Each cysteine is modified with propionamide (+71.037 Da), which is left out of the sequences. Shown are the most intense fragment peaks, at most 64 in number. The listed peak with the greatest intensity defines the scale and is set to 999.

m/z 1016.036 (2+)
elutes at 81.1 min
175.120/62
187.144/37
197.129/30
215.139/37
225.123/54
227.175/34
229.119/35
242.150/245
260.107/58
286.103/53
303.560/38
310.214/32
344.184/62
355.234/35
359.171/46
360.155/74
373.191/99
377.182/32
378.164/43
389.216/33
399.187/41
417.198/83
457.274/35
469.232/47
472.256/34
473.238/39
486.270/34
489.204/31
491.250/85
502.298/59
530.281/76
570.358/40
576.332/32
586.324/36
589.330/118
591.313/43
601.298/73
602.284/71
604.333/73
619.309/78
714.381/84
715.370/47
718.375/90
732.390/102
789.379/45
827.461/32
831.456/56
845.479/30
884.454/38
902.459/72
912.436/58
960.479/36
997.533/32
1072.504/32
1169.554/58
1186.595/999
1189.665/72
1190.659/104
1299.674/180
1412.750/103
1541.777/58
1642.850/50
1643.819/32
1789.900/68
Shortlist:
  LQFTELLPEEIESNLQK (99%)
Mods: none; Molecular formula: C91H147N21O31; Theoretical neutral mass: 2030.0572 Da; Intensity explained: 68%; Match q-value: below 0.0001; Source protein: Complex I assembly factor TIMMDC1, mitochondrial (TIMMDC1, Q0II32); Observed mass: 2030.057 Da; Order taken from the database: L1-Q2, T4-E5, P8-E10, L15-K17
Assigned peaks:
175.120/62 [?]
187.144/37 [?]
197.129/30 [?]
215.139/37 [?]
225.123/54 [b2-NH3]
227.175/34 [internal-LL]
229.119/35 [?]
242.150/245 [b2]
260.107/58 [?]
286.103/53 [?]
303.560/38 [?]
310.214/32 [?]
344.184/62 [internal-TEL]
355.234/35 [?]
359.171/46 [internal-QFT-H2O]
360.155/74 [internal-FTE-H2O]
373.191/99 [?]
377.182/32 [internal-QFT]
378.164/43 [internal-FTE]
389.216/33 [b3]
399.187/41 [?]
417.198/83 [?]
457.274/35 [?]
469.232/47 [internal-LPEE]
472.256/34 [b4-H2O]
473.238/39 [b4-NH3]
486.270/34 [?]
489.204/31 [?]
491.250/85 [internal-FTEL]
502.298/59 [y4]
530.281/76 [?]
570.358/40 [?]
576.332/32 [?]
586.324/36 [?]
589.330/118 [y5]
591.313/43 [a5]
601.298/73 [b5-H2O]
602.284/71 [b5-NH3]
604.333/73 [?]
619.309/78 [b5]
714.381/84 [b6-H2O]
715.370/47 [b6-NH3]
718.375/90 [y6]
732.390/102 [b6]
789.379/45 [?]
827.461/32 [b7-H2O]
831.456/56 [y7]
845.479/30 [b7]
884.454/38 [?]
902.459/72 [?]
912.436/58 [?]
960.479/36 [?]
997.533/32 [?]
1072.504/32 [y9-NH3]
1169.554/58 [y10-NH3]
1186.595/999 [y10]
1189.665/72 [?]
1190.659/104 [?]
1299.674/180 [y11]
1412.750/103 [y12]
1541.777/58 [?]
1642.850/50 [y14]
1643.819/32 [b14]
1789.900/68 [y15]

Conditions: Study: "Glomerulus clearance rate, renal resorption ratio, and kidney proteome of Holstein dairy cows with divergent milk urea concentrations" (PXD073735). This sample is of Bos taurus origin. Sample conditions: strain: German Holstein; material: kidney cortex and medulla; medium: total mixed ration, 15% crude protein. Protease: trypsin. Spectra from Q Exactive HF.